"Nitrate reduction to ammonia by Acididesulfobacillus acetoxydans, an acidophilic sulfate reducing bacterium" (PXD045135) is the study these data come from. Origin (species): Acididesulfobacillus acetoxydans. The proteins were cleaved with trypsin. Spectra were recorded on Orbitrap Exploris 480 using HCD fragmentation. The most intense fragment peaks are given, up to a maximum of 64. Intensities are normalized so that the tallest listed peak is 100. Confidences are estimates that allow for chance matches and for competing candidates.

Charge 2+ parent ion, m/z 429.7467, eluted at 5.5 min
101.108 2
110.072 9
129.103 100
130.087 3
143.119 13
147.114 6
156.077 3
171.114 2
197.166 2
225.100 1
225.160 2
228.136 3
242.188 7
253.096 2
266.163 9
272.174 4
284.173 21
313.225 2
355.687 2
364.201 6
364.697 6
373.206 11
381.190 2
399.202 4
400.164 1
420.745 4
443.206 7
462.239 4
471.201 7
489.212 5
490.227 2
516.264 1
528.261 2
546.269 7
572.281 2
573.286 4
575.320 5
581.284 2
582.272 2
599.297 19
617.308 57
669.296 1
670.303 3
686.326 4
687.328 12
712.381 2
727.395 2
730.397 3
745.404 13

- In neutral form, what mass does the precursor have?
  Subtract 1.00728 from the m/z and multiply the result by 2: 857.479 Da.

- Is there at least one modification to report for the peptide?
  None to report.

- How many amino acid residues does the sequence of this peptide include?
  It contains 7 residues.

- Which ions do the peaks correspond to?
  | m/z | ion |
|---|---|
| 101.108 | imm. K |
| 110.072 | imm. H |
| 129.103 | y1-H2O |
| 130.087 | y1-NH3 |
| 147.114 | y1 |
| 225.100 | int DH-CO |
| 225.160 | b2-NH3 |
| 242.188 | b2 |
| 253.096 | int DH |
| 266.163 | y2-H2O |
| 284.173 | y2 |
| 313.225 | b3 |
| 364.201 | y6-H2O^2 |
| 373.206 | y6^2 |
| 381.190 | y3-H2O |
| 399.202 | y3 |
| 400.164 | int FDH |
| 420.745 | parent-H2O^2 |
| 462.239 | int KAFD |
| 471.201 | int AFDH |
| 528.261 | y4-H2O |
| 546.269 | y4 |
| 575.320 | b5 |
| 599.297 | y5-H2O |
| 617.308 | y5 |
| 712.381 | b6 |
| 727.395 | y6-H2O |
| 745.404 | y6 |

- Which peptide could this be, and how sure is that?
  1) LKAFDHK	0.99

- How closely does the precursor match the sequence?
  Since the calculated m/z is 429.7452, the error works out to +3.4 ppm.

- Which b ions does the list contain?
  b2, b3, b5 and b6.

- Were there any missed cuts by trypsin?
  1, on the C-terminal side of K2.